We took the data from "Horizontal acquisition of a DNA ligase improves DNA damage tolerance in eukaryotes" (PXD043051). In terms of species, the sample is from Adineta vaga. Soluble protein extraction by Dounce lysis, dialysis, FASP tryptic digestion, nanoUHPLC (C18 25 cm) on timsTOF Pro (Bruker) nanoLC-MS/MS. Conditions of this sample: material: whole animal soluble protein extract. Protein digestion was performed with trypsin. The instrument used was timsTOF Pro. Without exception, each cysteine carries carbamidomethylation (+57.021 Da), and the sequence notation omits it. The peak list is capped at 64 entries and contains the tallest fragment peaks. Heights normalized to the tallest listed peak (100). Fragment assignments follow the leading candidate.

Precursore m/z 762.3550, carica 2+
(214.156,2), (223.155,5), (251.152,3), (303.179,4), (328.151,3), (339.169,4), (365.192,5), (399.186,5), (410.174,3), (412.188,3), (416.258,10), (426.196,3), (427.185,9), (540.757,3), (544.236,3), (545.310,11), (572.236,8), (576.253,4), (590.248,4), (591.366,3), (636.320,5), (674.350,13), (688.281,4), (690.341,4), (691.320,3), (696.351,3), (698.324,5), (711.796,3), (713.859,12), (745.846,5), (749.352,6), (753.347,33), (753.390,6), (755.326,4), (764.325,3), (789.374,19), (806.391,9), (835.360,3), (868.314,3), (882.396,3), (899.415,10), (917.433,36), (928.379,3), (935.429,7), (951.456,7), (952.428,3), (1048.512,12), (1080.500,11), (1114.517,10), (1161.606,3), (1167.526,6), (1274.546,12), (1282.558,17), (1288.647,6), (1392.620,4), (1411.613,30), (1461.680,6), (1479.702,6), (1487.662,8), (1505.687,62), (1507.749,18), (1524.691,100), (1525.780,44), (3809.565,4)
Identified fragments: 303.18 y2, 416.26 y3, 545.31 y4, 674.35 y5, 789.37 y6, 917.43 y7, 1080.50 y8, 540.76 y8++, 1167.53 y9, 1282.56 y10, 698.32 y11++, 899.42 y7-H2O, 339.17 b3-H2O, 426.20 b4-H2O, 427.19 b4-NH3, 590.25 b5-NH3, 214.16 a2, 753.35 prec-H2O++
Proposed sequence: QLDSYQDEELQR (confidence 99%)
Theoretical neutral mass: 1522.6900 Da
Backbone bonds with an ion: 10 of 11
Another precursor seems to contribute: LHCYNFSGEEIR/2 at m/z 762.85, with 251.15 b2, 690.34 y6, 835.36 b6, 951.46 y8, 1114.52 y9, 1274.55 y10, 1411.61 y11